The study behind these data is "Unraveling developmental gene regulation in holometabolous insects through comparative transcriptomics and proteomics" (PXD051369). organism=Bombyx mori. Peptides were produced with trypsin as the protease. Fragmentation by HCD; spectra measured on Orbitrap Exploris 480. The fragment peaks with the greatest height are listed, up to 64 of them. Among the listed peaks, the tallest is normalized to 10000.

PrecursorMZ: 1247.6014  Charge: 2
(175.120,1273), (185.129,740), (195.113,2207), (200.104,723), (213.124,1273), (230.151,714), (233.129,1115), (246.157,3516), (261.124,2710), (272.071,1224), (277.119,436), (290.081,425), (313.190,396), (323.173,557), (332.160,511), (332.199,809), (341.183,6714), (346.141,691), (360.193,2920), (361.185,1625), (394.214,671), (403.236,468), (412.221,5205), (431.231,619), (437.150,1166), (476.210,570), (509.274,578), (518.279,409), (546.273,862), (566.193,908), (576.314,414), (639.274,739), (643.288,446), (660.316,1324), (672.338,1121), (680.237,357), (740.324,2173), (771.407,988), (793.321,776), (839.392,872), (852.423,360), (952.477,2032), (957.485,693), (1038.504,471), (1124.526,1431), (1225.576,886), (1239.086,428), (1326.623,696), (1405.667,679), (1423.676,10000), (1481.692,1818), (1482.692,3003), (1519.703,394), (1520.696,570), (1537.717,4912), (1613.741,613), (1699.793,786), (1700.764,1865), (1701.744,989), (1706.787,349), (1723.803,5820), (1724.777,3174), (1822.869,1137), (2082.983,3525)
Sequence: [Acetyl]-VAQAPYVWNPTTGDLVTYDDAR
Confidence: 0.85
Other possibilities: anything else (prob. 0.15)
PTMs: acetylation on the N-terminus | Matched intensity: 77% | Precursor neutral mass: 2493.188 Da | Order not shown by the fragments: V1-A2, G13-D14
Annotation: y1+ at 175.12 | a2+ at 185.13 | b2-H2O+ at 195.11 | int(AQ) at 200.10 | b2+ at 213.12 | int(PY-CO) at 233.13 | y2+ at 246.16 | int(PY) at 261.12 | a3+ at 313.19 | b3-H2O+ at 323.17 | int(APY) at 332.16 | b3+ at 341.18 | int(PYV) at 360.19 | y3+ at 361.19 | b4-H2O+ at 394.21 | b4+ at 412.22 | int(APYV) at 431.23 | y4+ at 476.21 | b5+ at 509.27 | int(PYVW) at 546.27 | y5+ at 639.27 | int(PYVWN) at 660.32 | b6+ at 672.34 | y6+ at 740.32 | b7+ at 771.41 | y7+ at 839.39 | y8+ at 952.48 | b8+ at 957.49 | y10+ at 1124.53 | y11+ at 1225.58 | precursor-NH3++ at 1239.09 | y12+ at 1326.62 | y13-H2O+ at 1405.67 | y13+ at 1423.68 | y14-H2O+ at 1519.70 | y14-NH3+ at 1520.70 | y14+ at 1537.72 | y15+ at 1723.80 | y16+ at 1822.87 | y18+ at 2082.98